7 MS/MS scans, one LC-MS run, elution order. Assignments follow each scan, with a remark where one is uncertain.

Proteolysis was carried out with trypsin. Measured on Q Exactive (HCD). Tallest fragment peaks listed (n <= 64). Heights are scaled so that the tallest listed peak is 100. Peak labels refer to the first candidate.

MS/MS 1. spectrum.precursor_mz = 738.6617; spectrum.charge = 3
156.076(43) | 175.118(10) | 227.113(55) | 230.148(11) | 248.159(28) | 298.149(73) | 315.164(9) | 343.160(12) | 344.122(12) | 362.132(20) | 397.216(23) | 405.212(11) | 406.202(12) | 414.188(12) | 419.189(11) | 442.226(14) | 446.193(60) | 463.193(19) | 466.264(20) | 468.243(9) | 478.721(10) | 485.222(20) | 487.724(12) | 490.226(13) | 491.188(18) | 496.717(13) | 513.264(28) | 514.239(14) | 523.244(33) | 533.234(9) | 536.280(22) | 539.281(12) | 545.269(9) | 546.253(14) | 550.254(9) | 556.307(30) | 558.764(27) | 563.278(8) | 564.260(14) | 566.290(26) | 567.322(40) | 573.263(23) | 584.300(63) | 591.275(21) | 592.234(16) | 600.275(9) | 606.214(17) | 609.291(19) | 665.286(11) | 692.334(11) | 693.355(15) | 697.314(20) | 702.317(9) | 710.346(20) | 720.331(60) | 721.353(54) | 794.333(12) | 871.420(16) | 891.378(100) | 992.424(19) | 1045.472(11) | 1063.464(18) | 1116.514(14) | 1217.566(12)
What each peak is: no ion series assigned
Interpretation: no reliable match

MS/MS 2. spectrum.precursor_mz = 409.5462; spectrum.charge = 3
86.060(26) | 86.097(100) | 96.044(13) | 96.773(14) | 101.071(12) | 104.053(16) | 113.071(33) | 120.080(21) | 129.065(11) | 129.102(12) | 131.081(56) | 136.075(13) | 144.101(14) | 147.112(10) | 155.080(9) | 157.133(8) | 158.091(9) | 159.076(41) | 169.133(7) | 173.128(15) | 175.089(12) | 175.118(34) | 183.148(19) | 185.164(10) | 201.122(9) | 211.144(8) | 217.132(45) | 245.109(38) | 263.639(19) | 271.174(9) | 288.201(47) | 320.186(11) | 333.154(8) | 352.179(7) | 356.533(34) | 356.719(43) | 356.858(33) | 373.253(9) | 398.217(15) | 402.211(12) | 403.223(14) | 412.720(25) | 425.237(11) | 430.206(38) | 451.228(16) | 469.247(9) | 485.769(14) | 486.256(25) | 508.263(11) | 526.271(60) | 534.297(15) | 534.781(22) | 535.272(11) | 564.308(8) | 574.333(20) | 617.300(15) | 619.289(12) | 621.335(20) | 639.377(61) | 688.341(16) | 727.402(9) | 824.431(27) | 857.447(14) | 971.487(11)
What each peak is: imm(L/I) at 86.097, imm(F) at 120.080, y1-18 at 129.102, a2 at 131.081, y1 at 147.112, b2 at 159.076, y5^2 at 263.639, y6^2 at 320.186, internal-FGGA at 333.154, y11^3 at 356.858, y3 at 398.217, y9^2 at 412.720, internal-PFGGA at 430.206, y4 at 469.247, y10^2 at 486.256, y5 at 526.271, y11^2 at 534.781, y9 at 824.431, y10 at 971.487
Interpretation: GTPFGGALGAGH[Carbamidomethyl]K
Confidence: 0.75

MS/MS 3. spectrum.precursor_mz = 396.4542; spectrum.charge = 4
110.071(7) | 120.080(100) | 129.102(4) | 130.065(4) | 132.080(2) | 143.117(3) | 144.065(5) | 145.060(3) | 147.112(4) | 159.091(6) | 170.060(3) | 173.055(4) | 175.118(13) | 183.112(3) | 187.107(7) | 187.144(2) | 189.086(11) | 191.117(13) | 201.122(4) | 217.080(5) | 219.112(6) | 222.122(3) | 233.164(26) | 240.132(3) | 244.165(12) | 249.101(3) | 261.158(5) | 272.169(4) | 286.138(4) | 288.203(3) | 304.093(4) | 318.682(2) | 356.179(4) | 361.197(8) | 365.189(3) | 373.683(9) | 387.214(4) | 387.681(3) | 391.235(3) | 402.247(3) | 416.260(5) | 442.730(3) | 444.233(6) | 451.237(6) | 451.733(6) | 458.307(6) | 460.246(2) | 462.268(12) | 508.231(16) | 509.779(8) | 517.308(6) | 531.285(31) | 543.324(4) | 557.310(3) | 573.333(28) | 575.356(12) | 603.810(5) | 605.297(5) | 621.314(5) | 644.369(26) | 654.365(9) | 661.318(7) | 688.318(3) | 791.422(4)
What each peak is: imm(H) at 110.071, imm(F) at 120.080, internal-DG-28 at 145.060, internal-DG at 173.055, y1 at 175.118, a2 at 233.164, b2 at 261.158, internal-IDG at 286.138, y2 at 288.203, internal-DGM at 304.093, y6-18^2 at 318.682, internal-VQH at 365.189, y7-18^2 at 387.214, y4 at 416.260, y8-18^2 at 451.237, y8-17^2 at 451.733, y8^2 at 460.246, y9^2 at 509.779, y5 at 517.308, y11^2 at 603.810, y6 at 654.365, y12^2 at 661.318, y7 at 791.422
Interpretation: FIDGMVQHHTGALR at M+1
Confidence: 0.99
Elemental formula: C69H108N22O19S

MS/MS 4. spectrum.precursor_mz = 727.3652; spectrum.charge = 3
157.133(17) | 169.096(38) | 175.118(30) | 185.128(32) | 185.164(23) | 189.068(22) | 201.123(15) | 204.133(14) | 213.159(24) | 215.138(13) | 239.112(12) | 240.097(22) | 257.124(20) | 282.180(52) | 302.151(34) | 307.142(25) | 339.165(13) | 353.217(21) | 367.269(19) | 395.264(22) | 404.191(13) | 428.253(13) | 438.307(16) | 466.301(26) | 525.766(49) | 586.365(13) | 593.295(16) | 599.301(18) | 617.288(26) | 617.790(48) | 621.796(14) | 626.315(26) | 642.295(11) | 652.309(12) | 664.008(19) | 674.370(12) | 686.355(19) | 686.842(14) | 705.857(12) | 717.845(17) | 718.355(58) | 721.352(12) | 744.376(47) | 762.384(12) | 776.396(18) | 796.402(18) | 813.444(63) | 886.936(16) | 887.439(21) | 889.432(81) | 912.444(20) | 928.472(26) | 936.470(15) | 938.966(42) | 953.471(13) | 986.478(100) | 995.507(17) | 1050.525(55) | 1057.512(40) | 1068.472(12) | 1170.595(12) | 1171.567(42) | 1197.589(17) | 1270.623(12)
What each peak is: b2 at 189.068, b3 at 302.151, y2 at 307.142, y16^3 at 626.315, b12^2 at 652.309, y17^3 at 664.008, y6 at 762.384, y13^2 at 796.402, b16^2 at 886.936, b16^2+i at 887.439, y15^2 at 889.432, b17^2 at 936.470, y16^2 at 938.966, y17^2 at 995.507, b11-17 at 1171.567
Interpretation: GMIVGEHNRPPDLELNVC[Carbamidomethyl]K at M+2
Confidence: 0.90
Elemental formula: C92H152N28O29S2

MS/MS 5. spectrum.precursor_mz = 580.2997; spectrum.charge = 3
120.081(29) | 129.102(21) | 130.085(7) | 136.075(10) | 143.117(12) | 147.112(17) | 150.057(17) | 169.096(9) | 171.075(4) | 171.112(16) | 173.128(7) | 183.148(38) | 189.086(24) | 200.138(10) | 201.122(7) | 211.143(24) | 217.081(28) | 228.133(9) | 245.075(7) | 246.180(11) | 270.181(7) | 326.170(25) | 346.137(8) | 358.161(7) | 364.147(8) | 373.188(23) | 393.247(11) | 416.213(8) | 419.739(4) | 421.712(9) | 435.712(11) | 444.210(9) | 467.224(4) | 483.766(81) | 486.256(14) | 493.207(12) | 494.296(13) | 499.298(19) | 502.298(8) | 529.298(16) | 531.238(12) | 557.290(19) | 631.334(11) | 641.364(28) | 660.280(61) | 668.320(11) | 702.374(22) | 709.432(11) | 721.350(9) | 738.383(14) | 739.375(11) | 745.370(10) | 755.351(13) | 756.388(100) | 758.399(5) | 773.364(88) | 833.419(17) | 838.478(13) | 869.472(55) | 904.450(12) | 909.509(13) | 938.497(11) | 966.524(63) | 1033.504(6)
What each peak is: no ion series assigned
Interpretation: no peptide assigned

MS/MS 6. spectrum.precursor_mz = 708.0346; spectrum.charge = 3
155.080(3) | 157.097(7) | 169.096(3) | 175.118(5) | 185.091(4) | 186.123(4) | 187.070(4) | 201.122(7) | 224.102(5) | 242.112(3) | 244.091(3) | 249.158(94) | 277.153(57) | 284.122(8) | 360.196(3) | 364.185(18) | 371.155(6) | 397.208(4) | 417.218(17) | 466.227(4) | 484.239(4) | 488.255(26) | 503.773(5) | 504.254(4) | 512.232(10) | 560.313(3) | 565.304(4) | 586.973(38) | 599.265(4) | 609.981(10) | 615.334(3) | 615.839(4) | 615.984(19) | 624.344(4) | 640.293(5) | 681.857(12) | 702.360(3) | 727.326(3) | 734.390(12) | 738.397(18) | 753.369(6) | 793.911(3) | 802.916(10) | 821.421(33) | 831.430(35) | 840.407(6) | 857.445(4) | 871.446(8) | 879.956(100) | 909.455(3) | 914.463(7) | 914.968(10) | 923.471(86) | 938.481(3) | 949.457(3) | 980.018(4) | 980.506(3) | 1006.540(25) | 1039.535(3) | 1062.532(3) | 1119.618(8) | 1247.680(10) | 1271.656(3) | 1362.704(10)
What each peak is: internal-PG at 155.080, internal-SP-28 at 157.097, y1 at 175.118, internal-SP at 185.091, internal-GE at 187.070, internal-LS at 201.122, internal-SPG-18 at 224.102, internal-SPG at 242.112, internal-DQ at 244.091, a2 at 249.158, b2 at 277.153, internal-PGE at 284.122, y3 at 360.196, b3 at 364.185, internal-SPGE at 371.155, internal-PGEL at 397.208, y4 at 417.218, y5 at 488.255, y9^2 at 503.773, internal-PGELD at 512.232, y10^2 at 560.313, y16^3 at 586.973, y11-18^2 at 615.334, y11-18^2+i at 615.839, y17^3 at 615.984, y11^2 at 624.344, internal-PGELDQ at 640.293, y12^2 at 681.857, p-17^3 at 702.360, y7 at 734.390, y13^2 at 738.397, y14-18^2 at 793.911, y14^2 at 802.916, y8 at 821.421, y15^2 at 831.430, y16-17^2 at 871.446, y16^2 at 879.956, y17-18^2 at 914.463, y17-18^2+i at 914.968, y17^2 at 923.471, y18^2 at 980.018, y9 at 1006.540, y10 at 1119.618, y11 at 1247.680, y12 at 1362.704
Interpretation: YLSPGELDQIK[Carbamidomethyl]SFVAGGQR
Confidence: 0.90
Elemental formula: C94H148N26O30 | Error: -1.6 ppm

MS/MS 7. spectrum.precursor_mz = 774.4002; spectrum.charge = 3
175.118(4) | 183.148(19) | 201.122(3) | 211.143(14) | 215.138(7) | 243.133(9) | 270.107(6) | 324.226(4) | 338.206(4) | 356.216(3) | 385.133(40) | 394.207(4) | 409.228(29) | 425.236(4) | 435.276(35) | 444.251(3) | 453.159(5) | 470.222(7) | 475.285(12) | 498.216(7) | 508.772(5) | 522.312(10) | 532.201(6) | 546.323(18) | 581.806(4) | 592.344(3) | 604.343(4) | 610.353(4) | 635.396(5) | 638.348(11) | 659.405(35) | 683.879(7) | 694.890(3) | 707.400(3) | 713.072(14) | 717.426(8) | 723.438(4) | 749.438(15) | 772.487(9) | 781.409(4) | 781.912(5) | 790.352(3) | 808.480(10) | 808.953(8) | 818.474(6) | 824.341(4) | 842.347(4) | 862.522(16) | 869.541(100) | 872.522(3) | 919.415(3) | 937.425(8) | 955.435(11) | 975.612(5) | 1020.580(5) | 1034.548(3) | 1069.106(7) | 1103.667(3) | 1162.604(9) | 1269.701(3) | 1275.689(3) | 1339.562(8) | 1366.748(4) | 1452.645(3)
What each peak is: no ion series assigned
Interpretation: unknown